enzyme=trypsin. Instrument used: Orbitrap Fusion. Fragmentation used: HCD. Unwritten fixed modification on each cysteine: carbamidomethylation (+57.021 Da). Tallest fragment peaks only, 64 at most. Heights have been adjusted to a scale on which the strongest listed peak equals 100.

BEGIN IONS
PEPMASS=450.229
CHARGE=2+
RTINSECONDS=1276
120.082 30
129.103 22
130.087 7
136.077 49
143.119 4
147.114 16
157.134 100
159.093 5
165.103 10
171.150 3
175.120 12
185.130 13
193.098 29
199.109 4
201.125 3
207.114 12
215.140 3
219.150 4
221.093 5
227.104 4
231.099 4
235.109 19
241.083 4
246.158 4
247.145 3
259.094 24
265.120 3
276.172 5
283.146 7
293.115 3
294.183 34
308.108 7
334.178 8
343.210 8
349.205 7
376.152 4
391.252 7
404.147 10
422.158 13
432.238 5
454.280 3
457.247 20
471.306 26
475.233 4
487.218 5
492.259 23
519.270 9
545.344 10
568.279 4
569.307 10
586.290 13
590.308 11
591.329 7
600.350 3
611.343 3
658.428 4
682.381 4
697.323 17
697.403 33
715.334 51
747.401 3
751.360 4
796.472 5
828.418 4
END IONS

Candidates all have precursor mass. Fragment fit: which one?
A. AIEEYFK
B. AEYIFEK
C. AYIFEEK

Choice A, AIEEYFK. b and y ions matched: 7 for A, 2 for B and 3 for C.

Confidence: 0.99
Ions assigned:
m/z 120.082: imm F
m/z 129.103: y1-H2O
m/z 130.087: y1-NH3
m/z 136.077: imm Y
m/z 147.114: y1
m/z 157.134: a2
m/z 185.130: b2
m/z 231.099: EE-CO internal
m/z 241.083: EE-H2O internal
m/z 259.094: EE internal
m/z 265.120: EY-CO internal
m/z 276.172: y2-H2O
m/z 293.115: EY internal
m/z 294.183: y2
m/z 404.147: EEY-H2O internal
m/z 422.158: EEY internal
m/z 457.247: y3
m/z 568.279: y4-H2O
m/z 586.290: y4
m/z 697.323: y5-H2O
m/z 715.334: y5
m/z 828.418: y6